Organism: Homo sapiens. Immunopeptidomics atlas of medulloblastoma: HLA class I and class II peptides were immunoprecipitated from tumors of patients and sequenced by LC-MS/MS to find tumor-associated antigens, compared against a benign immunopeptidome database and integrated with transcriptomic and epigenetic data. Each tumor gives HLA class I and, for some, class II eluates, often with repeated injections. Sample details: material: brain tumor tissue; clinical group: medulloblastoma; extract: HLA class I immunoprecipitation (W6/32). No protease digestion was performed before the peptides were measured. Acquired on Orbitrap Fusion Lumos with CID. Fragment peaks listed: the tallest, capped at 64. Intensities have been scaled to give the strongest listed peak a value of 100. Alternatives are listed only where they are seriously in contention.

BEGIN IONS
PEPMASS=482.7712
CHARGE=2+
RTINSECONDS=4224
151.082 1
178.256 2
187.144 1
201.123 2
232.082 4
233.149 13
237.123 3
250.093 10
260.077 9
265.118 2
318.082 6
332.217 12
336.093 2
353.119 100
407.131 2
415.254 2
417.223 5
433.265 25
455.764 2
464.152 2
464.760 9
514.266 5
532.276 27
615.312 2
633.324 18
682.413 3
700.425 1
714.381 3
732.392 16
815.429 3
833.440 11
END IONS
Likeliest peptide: TYGPITVTI
Confidence: confident, 99%
Competing matches: none
Chemical formula: C45H73N9O14
Intensity explained: 49%
Backbone bonds with an ion: 5 of 8
Species: Homo sapiens
Peak identities:
- y2, 233.149
- y3, 332.217
- y4, 433.265
- y7, 700.425
- b2, 265.118
- b5, 532.276
- b6, 633.324
- b7, 732.392
- b8, 833.440
- y4-H2O, 415.254
- y7-H2O, 682.413
- b5-H2O, 514.266
- b6-H2O, 615.312
- b7-H2O, 714.381
- b8-H2O, 815.429
- a2, 237.123
- internal TV, 201.123